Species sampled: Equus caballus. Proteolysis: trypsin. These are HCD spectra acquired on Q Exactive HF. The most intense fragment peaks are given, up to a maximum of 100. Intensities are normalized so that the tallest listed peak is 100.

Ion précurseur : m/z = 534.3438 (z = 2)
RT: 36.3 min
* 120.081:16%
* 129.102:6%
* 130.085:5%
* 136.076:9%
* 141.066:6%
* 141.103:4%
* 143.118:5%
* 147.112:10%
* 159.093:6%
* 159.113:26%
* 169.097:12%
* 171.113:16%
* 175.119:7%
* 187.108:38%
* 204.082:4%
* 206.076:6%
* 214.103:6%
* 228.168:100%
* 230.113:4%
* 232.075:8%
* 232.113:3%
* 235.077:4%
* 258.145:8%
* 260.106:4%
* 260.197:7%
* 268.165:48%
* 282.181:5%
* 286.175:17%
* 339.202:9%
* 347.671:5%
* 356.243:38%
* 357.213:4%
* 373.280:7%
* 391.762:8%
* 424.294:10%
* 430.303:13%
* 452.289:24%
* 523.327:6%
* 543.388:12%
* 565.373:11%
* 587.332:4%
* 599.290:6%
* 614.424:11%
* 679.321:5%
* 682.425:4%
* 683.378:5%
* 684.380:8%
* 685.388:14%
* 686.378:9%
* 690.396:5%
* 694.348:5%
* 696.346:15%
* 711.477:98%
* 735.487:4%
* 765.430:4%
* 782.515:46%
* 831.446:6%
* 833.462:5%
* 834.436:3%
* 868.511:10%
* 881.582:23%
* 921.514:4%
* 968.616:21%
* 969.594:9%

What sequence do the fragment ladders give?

The precursor is at m/z 534.3438, its charge is 2+, and its neutral mass is 1066.673 Da.

y ladder (C-terminus first), start = water + proton (19.018):
y1 147.112: +128.094 = K
y2 260.197: +113.085 = L/I
y3 373.280: +113.083 = L/I
y4 430.303: +57.023 = G
y5 543.388: +113.085 = L/I
y6 614.424: +71.036 = A
y7 711.477: +97.053 = P
y8 782.515: +71.038 = A
y9 881.582: +99.067 = V
y10 968.616: +87.034 = S
From the end of the y ladder to the whole peptide (MH+): 99.06 = V

b ions read from the N-terminal end; the starting point is a proton (1.007):
b2 187.108: +186.101 = possibly S + V
b3 286.175: +99.067 = V
b4 357.213: +71.038 = A

VSVAPALGLIK is the matched peptide, and its calculated mass is 1066.675 Da. Telling L from I takes more than these masses.

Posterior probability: 99%
Marked peaks: y1-H2O = 129.102; y1-NH3 = 130.085; int(VA-CO) = 143.118; y1 = 147.112; a2 = 159.113; b2-H2O = 169.097; int(VA) = 171.113; b2 = 187.108; int(SVA) = 258.145; y2 = 260.197; b3-H2O = 268.165; int(PAL) = 282.181; b3 = 286.175; b4-H2O = 339.202; y7^2 = 356.243; b4 = 357.213; y3 = 373.280; y8^2 = 391.762; y4 = 430.303; int(PALGL) = 452.289; y5 = 543.388; int(PALGLI) = 565.373; y6 = 614.424; y7 = 711.477; y8 = 782.515; y9 = 881.582; y10 = 968.616